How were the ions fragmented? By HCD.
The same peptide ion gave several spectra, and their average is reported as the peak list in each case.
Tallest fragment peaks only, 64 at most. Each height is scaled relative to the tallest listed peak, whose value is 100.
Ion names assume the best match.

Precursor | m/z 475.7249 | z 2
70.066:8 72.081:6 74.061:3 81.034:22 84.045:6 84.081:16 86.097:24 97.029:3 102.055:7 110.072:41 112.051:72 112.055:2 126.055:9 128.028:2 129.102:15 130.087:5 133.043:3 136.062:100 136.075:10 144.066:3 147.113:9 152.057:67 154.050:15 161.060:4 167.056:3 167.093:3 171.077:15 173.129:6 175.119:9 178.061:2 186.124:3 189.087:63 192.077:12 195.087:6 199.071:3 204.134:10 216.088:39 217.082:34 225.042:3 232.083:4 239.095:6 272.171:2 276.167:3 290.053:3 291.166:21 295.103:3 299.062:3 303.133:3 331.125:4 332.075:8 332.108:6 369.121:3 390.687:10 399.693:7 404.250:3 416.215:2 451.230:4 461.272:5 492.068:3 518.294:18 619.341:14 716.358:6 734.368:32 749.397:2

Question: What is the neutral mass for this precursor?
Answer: Multiplying (m/z − 1.00728) by 2 gives a neutral mass of 949.435 Da.

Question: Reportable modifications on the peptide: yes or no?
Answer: No, none to report.

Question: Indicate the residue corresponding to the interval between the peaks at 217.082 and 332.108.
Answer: The gap comes to 115.026. The residue that fits is aspartate (D), residue mass 115.027.

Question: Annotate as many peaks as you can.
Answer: y1 +K (147.11), y2 +G (204.13), y3 +S (291.17), y4 +L (404.25), y5 +G (461.27), y6 +G (518.29), y7 +T (619.34), y8 +D (734.37), b2 +SE (217.08), b3 +D (332.11), y1-18 (129.10), y1-17 (130.09), y2-18 (186.12), y8-18 (716.36), b2-18 (199.07), a2 (189.09), int DTGG (331.13), imm T (74.06), imm E-18 (84.05), imm K-17 (84.08), imm L/I (86.10), imm E (102.06)

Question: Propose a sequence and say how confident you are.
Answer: SEDTGGLSGK
Assignment confidence: confident, 99%

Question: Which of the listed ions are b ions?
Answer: b2 and b3.